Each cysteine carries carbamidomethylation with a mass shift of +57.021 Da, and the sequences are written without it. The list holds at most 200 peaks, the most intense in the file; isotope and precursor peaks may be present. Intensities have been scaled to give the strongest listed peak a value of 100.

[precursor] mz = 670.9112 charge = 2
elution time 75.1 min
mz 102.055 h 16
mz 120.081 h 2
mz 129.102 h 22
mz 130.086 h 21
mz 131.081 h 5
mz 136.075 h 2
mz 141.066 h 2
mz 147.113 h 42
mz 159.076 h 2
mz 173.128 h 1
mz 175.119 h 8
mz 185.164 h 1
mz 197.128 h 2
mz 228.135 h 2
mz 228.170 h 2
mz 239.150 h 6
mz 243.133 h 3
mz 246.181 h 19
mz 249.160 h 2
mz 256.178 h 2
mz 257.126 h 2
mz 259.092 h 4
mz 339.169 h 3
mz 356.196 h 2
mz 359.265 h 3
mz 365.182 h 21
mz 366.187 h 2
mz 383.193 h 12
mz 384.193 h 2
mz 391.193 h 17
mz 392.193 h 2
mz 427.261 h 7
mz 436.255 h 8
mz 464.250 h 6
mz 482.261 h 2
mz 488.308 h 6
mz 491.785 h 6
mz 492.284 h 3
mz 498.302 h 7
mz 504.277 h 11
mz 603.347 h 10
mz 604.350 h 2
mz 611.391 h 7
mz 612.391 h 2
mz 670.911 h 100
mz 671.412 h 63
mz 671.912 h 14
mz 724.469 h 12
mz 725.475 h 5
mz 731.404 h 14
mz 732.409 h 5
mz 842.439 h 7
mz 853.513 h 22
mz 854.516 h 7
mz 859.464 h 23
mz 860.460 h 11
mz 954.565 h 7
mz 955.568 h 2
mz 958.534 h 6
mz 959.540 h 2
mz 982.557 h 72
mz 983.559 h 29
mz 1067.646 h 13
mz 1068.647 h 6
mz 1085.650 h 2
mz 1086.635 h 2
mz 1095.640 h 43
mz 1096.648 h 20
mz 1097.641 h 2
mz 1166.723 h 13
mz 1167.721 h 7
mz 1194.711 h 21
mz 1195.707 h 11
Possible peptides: {"VRLEILEELVK": 0.99}
PTMs: none | Precursor mass error: +0.3 ppm | Organism: Homo sapiens | Measured neutral mass: 1339.808 Da
Peak labels:
- 102.055: imm(E)
- 129.102: y1-H2O
- 130.086: y1-NH3
- 147.113: y1
- 228.170: y2-H2O
- 239.150: b2-NH3
- 243.133: LE internal
- 246.181: y2
- 256.178: b2
- 259.092: EE internal
- 359.265: y3
- 427.261: b7 2+
- 488.308: y4
- 491.785: b8 2+
- 492.284: b8 2+ M+1
- 498.302: b4
- 611.391: b5
- 612.391: b5 M+1
- 670.911: precursor 2+
- 671.412: precursor 2+ M+1
- 671.912: precursor 2+ M+2
- 724.469: b6
- 725.475: b6 M+1
- 853.513: b7
- 854.516: b7 M+1
- 954.565: a8
- 955.568: a8 M+1
- 982.557: b8
- 983.559: b8 M+1
- 1067.646: y9-H2O
- 1068.647: y9-H2O M+1
- 1085.650: y9
- 1095.640: b9
- 1096.648: b9 M+1
- 1166.723: a10
- 1167.721: a10 M+1
- 1194.711: b10
- 1195.707: b10 M+1

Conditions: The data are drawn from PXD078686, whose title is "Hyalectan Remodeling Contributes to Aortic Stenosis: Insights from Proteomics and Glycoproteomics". This sample is of Homo sapiens origin. Conditions of this sample: material: aortic valve leaflet; extract: 4 M guanidine hydrochloride extract (core matrisome), deglycosylated. Protease for the digest: trypsin. Measured on Q Exactive HF (HCD).